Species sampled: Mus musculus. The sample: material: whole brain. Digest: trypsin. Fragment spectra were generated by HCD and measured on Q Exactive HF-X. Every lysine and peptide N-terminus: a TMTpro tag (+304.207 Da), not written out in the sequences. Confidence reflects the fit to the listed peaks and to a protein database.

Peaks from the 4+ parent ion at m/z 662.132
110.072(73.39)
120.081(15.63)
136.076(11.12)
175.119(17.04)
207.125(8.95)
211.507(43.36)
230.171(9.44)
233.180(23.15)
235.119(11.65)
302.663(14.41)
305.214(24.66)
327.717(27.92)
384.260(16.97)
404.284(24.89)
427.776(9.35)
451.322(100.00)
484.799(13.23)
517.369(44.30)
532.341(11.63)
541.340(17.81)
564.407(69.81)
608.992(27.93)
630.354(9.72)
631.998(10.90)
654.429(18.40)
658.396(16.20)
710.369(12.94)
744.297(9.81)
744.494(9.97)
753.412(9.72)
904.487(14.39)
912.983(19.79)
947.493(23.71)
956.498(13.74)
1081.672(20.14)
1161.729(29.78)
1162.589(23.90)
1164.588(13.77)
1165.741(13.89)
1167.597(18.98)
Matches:
1) VIHLSNLPHSGYSDSAVLK [99%]
PTMs: only the fixed ones; Explained intensity: 66%; Backbone bonds with an ion: 12 of 18; Observed mass: 2644.499 Da; Order not fixed by the main ion series: P8-H9, S10-D14, A16-V17
Peak labels:
110.072(73.39) Imm-H
120.081(15.63) unassigned
136.076(11.12) Imm-Y
175.119(17.04) unassigned
207.125(8.95) PH-CO internal
211.507(43.36) unassigned
230.171(9.44) unassigned
233.180(23.15) unassigned
235.119(11.65) PH internal
302.663(14.41) unassigned
305.214(24.66) tag ion
327.717(27.92) b(3)(2+)
384.260(16.97) b(4)(2+)
404.284(24.89) b(1)
427.776(9.35) b(5)(2+)
451.322(100.00) y(1)
484.799(13.23) b(6)(2+)
517.369(44.30) b(2)
532.341(11.63) unassigned
541.340(17.81) b(7)(2+)
564.407(69.81) y(2)
608.992(27.93) b(14)(3+)
630.354(9.72) unassigned
631.998(10.90) unassigned
654.429(18.40) b(3)
658.396(16.20) b(9)(2+)
710.369(12.94) unassigned
744.297(9.81) unassigned
744.494(9.97) unassigned
753.412(9.72) unassigned
904.487(14.39) unassigned
912.983(19.79) b(14)(2+)
947.493(23.71) b(15)-H2O(2+)
956.498(13.74) b(15)(2+)
1081.672(20.14) b(7)
1161.729(29.78) unassigned
1162.589(23.90) unassigned
1164.588(13.77) unassigned
1165.741(13.89) unassigned
1167.597(18.98) unassigned